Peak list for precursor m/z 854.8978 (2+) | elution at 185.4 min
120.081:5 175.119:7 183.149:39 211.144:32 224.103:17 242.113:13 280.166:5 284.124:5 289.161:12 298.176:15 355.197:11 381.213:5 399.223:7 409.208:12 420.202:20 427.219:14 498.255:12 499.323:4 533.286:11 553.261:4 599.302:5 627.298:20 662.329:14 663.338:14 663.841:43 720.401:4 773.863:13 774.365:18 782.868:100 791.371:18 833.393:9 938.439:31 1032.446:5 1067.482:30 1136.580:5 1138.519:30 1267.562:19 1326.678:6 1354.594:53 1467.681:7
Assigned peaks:
- 175.119: y1 +R
- 289.161: y2 +N
- 420.202: y3 +M
- 533.286: y4 +I
- 662.329: y5 +E
- 791.371: y6 +E
- 938.439: y7 +F
- 1067.482: y8 +E
- 1138.519: y9 +A
- 1267.562: y10 +E
- 1354.594: y11 +S
- 1467.681: y12 +L
- 782.868: y13(2+) +P
- 242.113: b2 +[Carbamyl]-TP
- 355.197: b3 +L
- 773.863: y13-H2O(2+)
- 224.103: b2-H2O
- 553.261: b5-H2O
- 183.149: internal PL-CO
- 211.144: internal PL
- 280.166: internal PLS-H2O
- 298.176: internal PLS
- 427.219: internal PLSE
- 498.255: internal PLSEA
- 627.298: internal PLSEAE
- 120.081: imm(F)
- 774.365: y13-H2O(2+) 13C
Putative peptide: [Carbamyl]-TPLSEAEFEEIMNR
Chance of being right: 99%
Modifications: carbamylation on the N-terminus | Theoretical neutral mass: 1707.7774 Da | Precursor mass error: +2.1 ppm | Source protein: Cleavage and polyadenylation specificity factor subunit 6 (CPSF6, Q16630) | Precursor neutral mass: 1707.781 Da | Order not shown by the fragments: none

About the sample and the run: The sample analysed here came from Homo sapiens. Recorded for this sample: material: cells; strain: 143B.TK- and its rho0 derivative (mixed); method: SILAC labelling, Q Exactive; silac mix: rho0 cells versus parental 143B.TK- cells. Protease for the digest: trypsin. Fragmentation mode: HCD.